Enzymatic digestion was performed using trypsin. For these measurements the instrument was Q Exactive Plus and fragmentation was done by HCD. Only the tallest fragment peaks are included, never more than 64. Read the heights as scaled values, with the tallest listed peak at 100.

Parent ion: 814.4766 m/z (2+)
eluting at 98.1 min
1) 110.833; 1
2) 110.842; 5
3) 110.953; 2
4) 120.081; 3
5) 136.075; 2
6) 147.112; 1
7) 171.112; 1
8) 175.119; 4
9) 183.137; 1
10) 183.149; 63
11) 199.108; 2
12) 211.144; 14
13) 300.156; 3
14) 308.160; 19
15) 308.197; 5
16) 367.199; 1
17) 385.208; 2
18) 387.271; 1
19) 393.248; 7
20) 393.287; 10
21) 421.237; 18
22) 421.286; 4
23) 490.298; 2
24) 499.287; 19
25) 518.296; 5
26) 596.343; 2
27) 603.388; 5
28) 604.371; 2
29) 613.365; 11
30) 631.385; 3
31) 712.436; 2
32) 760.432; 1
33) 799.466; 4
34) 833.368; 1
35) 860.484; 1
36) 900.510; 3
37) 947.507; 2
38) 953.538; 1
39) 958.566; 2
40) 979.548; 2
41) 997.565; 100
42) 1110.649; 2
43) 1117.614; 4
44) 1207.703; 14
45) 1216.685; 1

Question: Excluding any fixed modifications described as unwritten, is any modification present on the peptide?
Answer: Yes. The peptide carries the following: cyclisation to pyroglutamate on the N-terminus.

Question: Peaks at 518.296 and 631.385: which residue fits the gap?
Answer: Spacing 113.089 -> leucine or isoleucine (L/I), residue mass 113.084.

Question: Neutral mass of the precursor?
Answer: Mass (neutral) 1626.939 Da, computed as (m/z − 1.00728) × 2.

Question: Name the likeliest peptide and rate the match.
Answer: [Gln->pyro-Glu]-QVPLPIPTSVPELVR
Confidence: 99%
Competing matches: n/a

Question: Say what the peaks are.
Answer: int(PT-28) = 171.112; y1 = 175.119; int(PL-28) = 183.149; int(PT) = 199.108; int(PL) = 211.144; b3 = 308.160; int(PLP) = 308.197; int(PTSV) = 385.208; y3 = 387.271; a5 = 490.298; y9(2+) = 499.287; b5 = 518.296; y5-17 = 596.343; a6 = 603.388; y5 = 613.365; b6 = 631.385; y6 = 712.436; y7 = 799.466; y8 = 900.510; y9-18 = 979.548; y9 = 997.565; y10 = 1110.649; y11 = 1207.703

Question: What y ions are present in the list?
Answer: y1, y3, y5, y6, y7, y8, y9, y10 and y11.

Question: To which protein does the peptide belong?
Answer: PB1 domain-containing protein (AXG93_2528s2100, A0A176WRB9), residues 433 to 447; the same sequence is also encoded elsewhere (other genes: 1).

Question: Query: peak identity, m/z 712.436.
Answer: Ion: y6. m/z: 712.436. Corresponds to the last 6 residues (VPELVR), charge 1+.